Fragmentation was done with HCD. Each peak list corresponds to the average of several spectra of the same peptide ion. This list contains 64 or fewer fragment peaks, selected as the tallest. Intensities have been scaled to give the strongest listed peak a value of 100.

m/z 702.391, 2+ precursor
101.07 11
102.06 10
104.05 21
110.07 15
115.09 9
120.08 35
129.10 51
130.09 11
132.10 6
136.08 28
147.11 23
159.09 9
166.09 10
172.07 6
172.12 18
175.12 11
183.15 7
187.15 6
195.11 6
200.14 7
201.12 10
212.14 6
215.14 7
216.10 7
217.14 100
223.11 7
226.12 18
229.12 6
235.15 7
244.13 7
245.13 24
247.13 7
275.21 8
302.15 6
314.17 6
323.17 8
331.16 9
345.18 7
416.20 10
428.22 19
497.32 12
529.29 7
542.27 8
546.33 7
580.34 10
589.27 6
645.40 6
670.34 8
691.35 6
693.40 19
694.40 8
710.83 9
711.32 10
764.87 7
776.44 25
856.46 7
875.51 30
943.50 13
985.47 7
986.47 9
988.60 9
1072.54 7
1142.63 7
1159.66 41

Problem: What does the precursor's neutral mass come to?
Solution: Take the m/z, subtract 1.00728, multiply what remains by 2, and you get 1402.767 Da.

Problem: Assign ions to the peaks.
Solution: 147.11 -> y1 +K | 275.21 -> y2 +K | 645.40 -> y5 +EQL | 776.44 -> y6 +M | 875.51 -> y7 +V | 988.60 -> y8 +L | 1159.66 -> y10 +GN | 580.34 -> y10(2+) | 245.13 -> b2 +MI | 302.15 -> b3 +G | 416.20 -> b4 +N | 529.29 -> b5 +L | 129.10 -> y1-H2O | 130.09 -> y1-NH3 | 1142.63 -> y10-NH3 | 217.14 -> a2 | 172.07 -> int. GN | 101.07 -> imm(Q) | 102.06 -> imm(E) | 104.05 -> imm(M)

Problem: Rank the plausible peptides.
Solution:
1. MIGNLVMEQLKK [confident, 99%]

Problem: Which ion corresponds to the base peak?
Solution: The peak at m/z 217.14 is a2: the first 2 residues (MI), charge 1+, minus CO.